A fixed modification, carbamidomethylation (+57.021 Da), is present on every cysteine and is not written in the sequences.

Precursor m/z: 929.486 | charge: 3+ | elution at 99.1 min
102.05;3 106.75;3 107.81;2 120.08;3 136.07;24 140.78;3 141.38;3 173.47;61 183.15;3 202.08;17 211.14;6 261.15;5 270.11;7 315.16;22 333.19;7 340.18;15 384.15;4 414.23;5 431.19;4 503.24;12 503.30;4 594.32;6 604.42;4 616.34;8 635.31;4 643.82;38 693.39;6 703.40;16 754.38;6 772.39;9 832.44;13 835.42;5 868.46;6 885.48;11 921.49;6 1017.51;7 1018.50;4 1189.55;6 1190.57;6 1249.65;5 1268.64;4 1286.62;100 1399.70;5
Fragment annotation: 333.19 -> y3 +TGR, 703.40 -> y7, 832.44 -> y8 +E, 1017.51 -> y10 +NA, 1286.62 -> y13 +PGD, 643.82 -> y13 2+, 1399.70 -> y14 +L, 202.08 -> b2 +SN, 315.16 -> b3 +L, 414.23 -> b4 +V, 772.39 -> b8, 885.48 -> b9 +I, 635.31 -> y13-NH3 2+, 754.38 -> b8-H2O, 868.46 -> b9-NH3, 183.15 -> IP-CO internal, 211.14 -> IP internal, 270.11 -> PGD internal, 340.18 -> PLE internal, 384.15 -> PGDN internal, 503.24 -> PLEY internal, 102.05 -> Imm-E, 136.07 -> Imm-Y
Assignment: SNLVGMGIIPLEYLPGDNAESLGLTGR
Est. probability: 90%
Modifications: none | Chemical formula: C122H200N32O40S | Cleavages seen: 11 of 26 | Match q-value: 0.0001

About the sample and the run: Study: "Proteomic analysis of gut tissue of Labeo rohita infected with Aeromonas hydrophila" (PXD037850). Derived from Labeo rohita. Proteins were proteolysed with trypsin. Fragmentation was carried out by HCD, with Orbitrap Fusion as the instrument.